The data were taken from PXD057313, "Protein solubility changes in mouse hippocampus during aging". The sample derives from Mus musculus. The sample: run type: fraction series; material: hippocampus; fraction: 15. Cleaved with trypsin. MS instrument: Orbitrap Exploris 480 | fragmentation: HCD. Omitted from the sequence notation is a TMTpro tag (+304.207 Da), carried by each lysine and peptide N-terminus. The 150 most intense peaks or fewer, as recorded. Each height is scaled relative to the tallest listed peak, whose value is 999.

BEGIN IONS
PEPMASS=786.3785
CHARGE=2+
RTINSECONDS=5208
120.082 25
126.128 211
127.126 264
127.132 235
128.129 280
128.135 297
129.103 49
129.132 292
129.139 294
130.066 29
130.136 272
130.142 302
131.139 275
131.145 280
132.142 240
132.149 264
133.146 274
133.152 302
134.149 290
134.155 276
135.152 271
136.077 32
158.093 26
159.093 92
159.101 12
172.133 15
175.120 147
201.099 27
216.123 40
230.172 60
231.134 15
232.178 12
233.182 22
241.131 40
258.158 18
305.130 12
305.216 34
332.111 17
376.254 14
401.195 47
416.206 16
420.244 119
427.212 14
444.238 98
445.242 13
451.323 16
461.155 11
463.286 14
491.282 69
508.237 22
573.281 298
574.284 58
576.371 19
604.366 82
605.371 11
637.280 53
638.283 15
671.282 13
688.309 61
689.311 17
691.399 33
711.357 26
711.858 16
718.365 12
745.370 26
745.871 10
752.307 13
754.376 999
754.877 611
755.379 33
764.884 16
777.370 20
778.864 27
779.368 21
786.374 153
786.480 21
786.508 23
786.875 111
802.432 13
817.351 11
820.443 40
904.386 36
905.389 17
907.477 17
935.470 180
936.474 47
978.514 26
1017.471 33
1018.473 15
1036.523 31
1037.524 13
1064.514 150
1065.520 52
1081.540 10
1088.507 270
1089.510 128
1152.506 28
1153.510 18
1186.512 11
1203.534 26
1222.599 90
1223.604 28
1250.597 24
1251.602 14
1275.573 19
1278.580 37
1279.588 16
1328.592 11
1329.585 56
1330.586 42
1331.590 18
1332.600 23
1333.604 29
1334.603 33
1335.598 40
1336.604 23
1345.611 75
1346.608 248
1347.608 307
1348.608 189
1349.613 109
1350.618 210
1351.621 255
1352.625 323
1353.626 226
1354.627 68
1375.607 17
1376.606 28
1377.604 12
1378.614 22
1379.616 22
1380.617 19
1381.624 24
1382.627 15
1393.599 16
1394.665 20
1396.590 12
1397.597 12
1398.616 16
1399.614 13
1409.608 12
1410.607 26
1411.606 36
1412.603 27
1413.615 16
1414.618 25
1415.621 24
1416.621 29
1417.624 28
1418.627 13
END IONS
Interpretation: DALSEDEWM(ox)R (confident)
Molecular formula: C60[13C]7H103N15[15N]2O24S; Mass error: +10.6 ppm; Share of listed intensity explained: 72%; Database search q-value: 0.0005; Species: Mus musculus; Order not shown by the fragments: none
Interpreted peaks: 175.120 -> y1 | 508.237 -> y3 | 637.280 -> y4 | 752.307 -> y5 | 1152.506 -> y9 | 420.244 -> b1 | 491.282 -> b2 | 604.366 -> b3 | 691.399 -> b4 | 820.443 -> b5 | 935.470 -> b6 | 1064.514 -> b7 | 1250.597 -> b8 | 158.093 -> y1-NH3 | 258.158 -> y2-CH4SO | 305.130 -> y2-NH3 | 444.238 -> y3-CH4SO | 573.281 -> y4-CH4SO | 688.309 -> y5-CH4SO | 817.351 -> y6-CH4SO | 904.386 -> y7-CH4SO | 1017.471 -> y8-CH4SO | 1088.507 -> y9-CH4SO | 802.432 -> b5-H2O | 463.286 -> a2 | 576.371 -> a3 | 907.477 -> a6 | 1036.523 -> a7 | 1222.599 -> a8 | 754.376 -> parent-CH4SO^2 | 777.370 -> parent-H2O^2 | 786.374 -> parent^2 | 332.111 -> internal SED | 461.155 -> internal SEDE | 159.093 -> W immonium | 305.216 -> whole tag | 126.128 -> reporter ion | 127.126 -> reporter ion | 127.132 -> reporter ion | 128.129 -> reporter ion | 128.135 -> reporter ion | 129.132 -> reporter ion | 129.139 -> reporter ion | 130.136 -> reporter ion | 130.142 -> reporter ion | 131.139 -> reporter ion | 131.145 -> reporter ion | 132.142 -> reporter ion | 132.149 -> reporter ion | 133.146 -> reporter ion | 133.152 -> reporter ion | 134.149 -> reporter ion | 134.155 -> reporter ion | 135.152 -> reporter ion | 445.242 -> y3-CH4SO 13C | 574.284 -> y4-CH4SO 13C | 605.371 -> b3 13C | 638.283 -> y4 13C | 689.311 -> y5-CH4SO 13C | 754.877 -> parent-CH4SO^2 13C | 755.379 -> parent-CH4SO^2 13C2 | 786.875 -> parent^2 13C | 905.389 -> y7-CH4SO 13C | 936.474 -> b6 13C | 1018.473 -> y8-CH4SO 13C | 1037.524 -> a7 13C | 1065.520 -> b7 13C | 1089.510 -> y9-CH4SO 13C | 1153.510 -> y9 13C | 1223.604 -> a8 13C | 1251.602 -> b8 13C